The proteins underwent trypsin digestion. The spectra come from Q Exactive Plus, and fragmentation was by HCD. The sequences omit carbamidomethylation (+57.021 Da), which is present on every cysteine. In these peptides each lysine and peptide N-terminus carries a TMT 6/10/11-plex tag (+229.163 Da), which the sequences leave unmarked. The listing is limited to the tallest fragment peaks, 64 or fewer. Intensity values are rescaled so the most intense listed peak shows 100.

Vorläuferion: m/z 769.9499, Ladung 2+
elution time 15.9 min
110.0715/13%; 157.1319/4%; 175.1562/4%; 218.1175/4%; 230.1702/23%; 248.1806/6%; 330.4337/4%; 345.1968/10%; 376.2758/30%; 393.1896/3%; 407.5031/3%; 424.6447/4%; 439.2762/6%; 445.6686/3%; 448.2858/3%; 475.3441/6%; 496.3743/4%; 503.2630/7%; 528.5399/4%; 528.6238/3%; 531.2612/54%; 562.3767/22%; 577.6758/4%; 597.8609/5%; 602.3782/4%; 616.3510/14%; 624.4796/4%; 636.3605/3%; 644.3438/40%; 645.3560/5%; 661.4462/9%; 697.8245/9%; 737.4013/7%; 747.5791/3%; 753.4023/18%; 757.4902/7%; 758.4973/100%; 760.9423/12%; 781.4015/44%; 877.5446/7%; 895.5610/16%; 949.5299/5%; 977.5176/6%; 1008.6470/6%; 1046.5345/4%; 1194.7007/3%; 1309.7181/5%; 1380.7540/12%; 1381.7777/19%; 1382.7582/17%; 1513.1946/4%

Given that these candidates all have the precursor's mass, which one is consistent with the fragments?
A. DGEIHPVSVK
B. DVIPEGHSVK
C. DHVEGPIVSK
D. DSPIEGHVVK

Option A. The b and y ions that match come to 15 for A, 7 for B, 6 for C and 5 for D.

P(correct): 0.99
Interpreted peaks: y5 = 758.4973, b3 = 531.2612, b5 = 781.4015, b4 = 644.3438, y1 = 376.2758, tag ion = 230.1702, y3 = 562.3767, y6 = 895.5610, a4 = 616.3510, Imm-H = 110.0715, prec-H2O++ = 760.9423, b1 = 345.1968, y4 = 661.4462, y6-H2O = 877.5446, a3 = 503.2630, y6-H2O++ = 439.2762, y7 = 1008.6470, y2 = 475.3441, b7 = 977.5176, y9++ = 597.8609, a7 = 949.5299, b8-H2O = 1046.5345, y9 = 1194.7007, y6++ = 448.2858